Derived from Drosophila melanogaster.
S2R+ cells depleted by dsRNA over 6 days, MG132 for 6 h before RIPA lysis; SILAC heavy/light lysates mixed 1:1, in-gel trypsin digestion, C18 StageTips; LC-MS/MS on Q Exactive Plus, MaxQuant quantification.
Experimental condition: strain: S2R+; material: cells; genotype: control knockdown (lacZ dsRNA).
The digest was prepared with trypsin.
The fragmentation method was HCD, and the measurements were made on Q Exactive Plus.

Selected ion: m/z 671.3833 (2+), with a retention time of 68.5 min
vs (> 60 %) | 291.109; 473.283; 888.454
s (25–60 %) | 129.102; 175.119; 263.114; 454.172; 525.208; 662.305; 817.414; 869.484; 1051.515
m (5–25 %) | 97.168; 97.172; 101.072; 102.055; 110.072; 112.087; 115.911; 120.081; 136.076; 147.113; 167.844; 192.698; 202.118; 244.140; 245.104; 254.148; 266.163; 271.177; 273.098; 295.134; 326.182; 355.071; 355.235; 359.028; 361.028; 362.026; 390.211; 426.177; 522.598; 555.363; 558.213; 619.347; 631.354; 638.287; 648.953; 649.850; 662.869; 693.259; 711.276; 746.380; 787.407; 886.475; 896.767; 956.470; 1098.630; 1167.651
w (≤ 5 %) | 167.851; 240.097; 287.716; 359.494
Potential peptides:
- SRVIVQADGQLR 0.90
Theoretical neutral mass: 1340.7524 Da; Error: -0.3 ppm; Cleavages seen: 5 of 11; Taxon: Drosophila melanogaster; Neutral mass: 1340.752 Da; Residues the ladder does not order: S1-R2, V3-I4, Q6-D8, G9-L11
Matched peaks: 101.072 is Q immonium, 112.087 is R-NH3 immonium, 175.119 is y1, 244.140 is b2, 271.177 is y2-NH3, 326.182 is b3-NH3, 473.283 is y4, 555.363 is b5, 662.869 is parent-NH3^2, 787.407 is y7, 869.484 is b8, 886.475 is y8, 1098.630 is y10, 1167.651 is b11